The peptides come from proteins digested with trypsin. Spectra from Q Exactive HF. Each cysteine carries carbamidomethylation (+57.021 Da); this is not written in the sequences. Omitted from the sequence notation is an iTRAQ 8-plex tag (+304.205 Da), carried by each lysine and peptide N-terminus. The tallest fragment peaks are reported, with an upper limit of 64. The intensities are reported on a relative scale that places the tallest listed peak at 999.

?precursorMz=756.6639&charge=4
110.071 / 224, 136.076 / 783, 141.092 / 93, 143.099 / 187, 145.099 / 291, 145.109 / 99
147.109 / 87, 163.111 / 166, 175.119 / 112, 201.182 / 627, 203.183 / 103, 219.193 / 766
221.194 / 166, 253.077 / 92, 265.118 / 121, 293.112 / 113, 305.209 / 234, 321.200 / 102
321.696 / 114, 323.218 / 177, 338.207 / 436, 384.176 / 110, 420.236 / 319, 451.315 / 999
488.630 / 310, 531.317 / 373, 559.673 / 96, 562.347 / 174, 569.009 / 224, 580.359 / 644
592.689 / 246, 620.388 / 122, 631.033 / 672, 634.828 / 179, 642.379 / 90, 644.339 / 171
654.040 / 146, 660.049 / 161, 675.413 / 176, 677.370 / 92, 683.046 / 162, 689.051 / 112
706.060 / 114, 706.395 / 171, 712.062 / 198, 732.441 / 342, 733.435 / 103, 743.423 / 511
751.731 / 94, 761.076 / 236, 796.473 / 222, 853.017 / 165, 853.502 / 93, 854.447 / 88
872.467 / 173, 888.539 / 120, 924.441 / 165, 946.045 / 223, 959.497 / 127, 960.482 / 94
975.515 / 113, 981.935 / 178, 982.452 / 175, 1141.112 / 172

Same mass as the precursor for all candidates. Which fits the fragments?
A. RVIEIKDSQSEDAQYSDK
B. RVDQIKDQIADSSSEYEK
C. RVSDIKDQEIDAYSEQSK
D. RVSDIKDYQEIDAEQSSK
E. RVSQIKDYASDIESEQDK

The answer is B. The matched b and y ions number 1 for A, 21 for B, 1 for C, 1 for D and 1 for E.

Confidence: high
Assignments:
- 136.08: imm Y
- 265.12: int(EY-CO)
- 293.11: int(EY)
- 338.21: b3 2+
- 451.32: y1
- 488.63: b7 3+
- 531.32: b8 3+
- 562.35: y2-H2O
- 569.01: b9 3+
- 580.36: y2
- 592.69: b10 3+
- 631.03: b11 3+
- 660.05: b12 3+
- 675.41: b3
- 689.05: b13 3+
- 732.44: b7 2+
- 743.42: y3
- 761.08: b15 3+
- 796.47: b8 2+
- 853.02: b9 2+
- 854.45: y4-H2O
- 872.47: y4
- 888.54: b10 2+
- 946.05: b11 2+
- 959.50: y5
- 1141.11: b15 2+